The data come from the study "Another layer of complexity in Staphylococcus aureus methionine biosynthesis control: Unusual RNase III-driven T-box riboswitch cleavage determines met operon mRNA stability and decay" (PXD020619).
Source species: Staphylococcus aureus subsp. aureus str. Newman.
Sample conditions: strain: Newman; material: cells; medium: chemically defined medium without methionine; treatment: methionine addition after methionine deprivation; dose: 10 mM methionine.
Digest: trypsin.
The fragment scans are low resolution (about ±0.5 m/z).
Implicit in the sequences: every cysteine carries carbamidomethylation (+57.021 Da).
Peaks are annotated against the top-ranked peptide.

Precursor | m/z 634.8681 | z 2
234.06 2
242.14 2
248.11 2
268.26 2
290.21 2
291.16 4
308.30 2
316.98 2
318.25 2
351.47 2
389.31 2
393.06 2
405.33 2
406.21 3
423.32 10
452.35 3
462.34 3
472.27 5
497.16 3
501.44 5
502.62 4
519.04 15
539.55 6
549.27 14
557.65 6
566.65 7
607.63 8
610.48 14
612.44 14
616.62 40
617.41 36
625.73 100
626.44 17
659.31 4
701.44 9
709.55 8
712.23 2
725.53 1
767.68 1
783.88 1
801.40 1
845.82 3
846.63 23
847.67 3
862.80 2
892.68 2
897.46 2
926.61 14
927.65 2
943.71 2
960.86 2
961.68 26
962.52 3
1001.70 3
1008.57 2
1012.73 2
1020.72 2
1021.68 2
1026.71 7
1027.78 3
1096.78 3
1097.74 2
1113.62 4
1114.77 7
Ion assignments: 268.26 y2 | 291.16 b3-NH3 | 308.30 b3 | 405.33 b4-H2O | 406.21 b4-NH3 | 423.32 b4 | 452.35 y4 | 539.55 y5 | 610.48 y6 | 625.73 parent-H2O++ | 659.31 b6 | 709.55 y7 | 846.63 y8 | 847.67 y8 13C | 961.68 y9 | 962.52 y9 13C | 1001.70 b10 | 1096.78 b11-H2O | 1114.77 b11
Top hit: GNK(+8.01)DHVASALIK(+8.01)
Assignment confidence: secure, 99%
Molecular formula: C42[13C]12H93N13[15N]4O17; Theoretical neutral mass: 1267.7219 Da; Error: -0.2 ppm; Bond coverage: 8 of 11; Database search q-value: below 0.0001; Taxon: Staphylococcus aureus; Observed mass: 1267.722 Da; Residues whose order the peaks leave open: G1-K3, A9-L10